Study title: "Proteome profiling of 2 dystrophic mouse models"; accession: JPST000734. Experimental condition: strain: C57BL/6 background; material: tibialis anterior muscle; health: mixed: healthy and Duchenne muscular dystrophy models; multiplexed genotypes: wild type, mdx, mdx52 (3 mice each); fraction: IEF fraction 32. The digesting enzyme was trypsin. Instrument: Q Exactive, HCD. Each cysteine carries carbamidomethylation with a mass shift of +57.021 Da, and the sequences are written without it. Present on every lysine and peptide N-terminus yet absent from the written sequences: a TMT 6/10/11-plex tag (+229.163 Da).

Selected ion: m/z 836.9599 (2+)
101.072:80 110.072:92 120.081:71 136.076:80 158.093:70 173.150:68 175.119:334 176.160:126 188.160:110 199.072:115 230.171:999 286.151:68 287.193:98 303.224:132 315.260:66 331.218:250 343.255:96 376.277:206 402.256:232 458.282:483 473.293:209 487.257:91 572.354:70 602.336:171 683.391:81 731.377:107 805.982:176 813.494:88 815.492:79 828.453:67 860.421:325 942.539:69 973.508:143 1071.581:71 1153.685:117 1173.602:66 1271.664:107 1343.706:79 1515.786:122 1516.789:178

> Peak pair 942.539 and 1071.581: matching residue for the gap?
Spacing 129.042 -> glutamate (E), residue mass 129.043.

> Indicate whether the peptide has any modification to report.
No, none.

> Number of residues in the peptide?
Peptide length = 13 residues.

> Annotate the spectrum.
175.12 y1 +R; 572.35 y5; 813.49 y7 +LQ; 942.54 y8 +E; 1071.58 y9 +E; 331.22 b1 +T; 402.26 b2 +A; 473.29 b3 +A; 602.34 b4 +E; 731.38 b5 +E; 860.42 b6 +E; 973.51 b7 +L; 1271.66 b10 +QAV; 158.09 y1-NH3; 286.15 y2-NH3; 683.39 y6-NH3; 303.22 a1; 828.45 prec-NH3++; 101.07 Imm-Q; 230.17 intact tag

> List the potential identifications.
{"TAAEEELQAVVQR": "confident, 99%"}

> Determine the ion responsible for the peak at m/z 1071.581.
That peak, m/z 1071.581, is y9: the last 9 residues (EELQAVVQR), charge 1+.

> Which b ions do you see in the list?
b1, b2, b3, b4, b5, b6, b7 and b10.

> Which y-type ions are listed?
y1, y5, y7, y8 and y9.

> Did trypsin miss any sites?
No missed sites.